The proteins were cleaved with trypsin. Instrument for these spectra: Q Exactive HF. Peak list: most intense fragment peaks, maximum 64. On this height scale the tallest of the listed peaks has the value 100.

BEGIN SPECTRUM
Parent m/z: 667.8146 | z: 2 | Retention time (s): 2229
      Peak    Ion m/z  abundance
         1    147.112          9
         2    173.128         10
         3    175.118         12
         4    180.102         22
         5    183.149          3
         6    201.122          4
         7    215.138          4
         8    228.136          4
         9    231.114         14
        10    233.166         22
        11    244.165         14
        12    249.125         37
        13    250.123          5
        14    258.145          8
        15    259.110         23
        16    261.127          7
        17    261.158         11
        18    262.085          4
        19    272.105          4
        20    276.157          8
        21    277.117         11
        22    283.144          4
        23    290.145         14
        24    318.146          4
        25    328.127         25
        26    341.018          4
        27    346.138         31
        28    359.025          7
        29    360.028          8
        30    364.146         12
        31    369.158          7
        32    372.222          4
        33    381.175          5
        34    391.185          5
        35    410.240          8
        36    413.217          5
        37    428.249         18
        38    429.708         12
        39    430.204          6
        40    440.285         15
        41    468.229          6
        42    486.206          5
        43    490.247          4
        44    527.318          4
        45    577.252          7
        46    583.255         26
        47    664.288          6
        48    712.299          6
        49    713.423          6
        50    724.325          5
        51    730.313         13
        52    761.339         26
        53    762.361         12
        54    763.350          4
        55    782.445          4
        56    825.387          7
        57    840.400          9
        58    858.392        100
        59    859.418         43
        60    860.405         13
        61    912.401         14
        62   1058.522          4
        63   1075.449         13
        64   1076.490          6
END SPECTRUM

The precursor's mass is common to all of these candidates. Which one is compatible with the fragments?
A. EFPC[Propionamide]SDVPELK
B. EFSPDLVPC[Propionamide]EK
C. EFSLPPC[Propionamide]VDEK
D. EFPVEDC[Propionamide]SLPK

The answer is C. Ion types: b and y; matched: 4 for A, 5 for B, 12 for C and 4 for D.

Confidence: high, 90%
Peak assignments: y1 (147.112), int(SL-28) (173.128), int(SL) (201.122), a2 (249.125), y2-18 (258.145), b2-18 (259.110), int(PC[Propionamide]) (272.105), y2 (276.157), b2 (277.117), b3-18 (346.138), b3 (364.146), int(PPC[Propionamide]) (369.158), y6^2 (381.175), y3 (391.185), y7^2 (429.708), y4 (490.247), int(PPC[Propionamide]VD) (583.255), y5 (664.288), y6 (761.339), y7-18 (840.400), y7 (858.392), y9 (1058.522)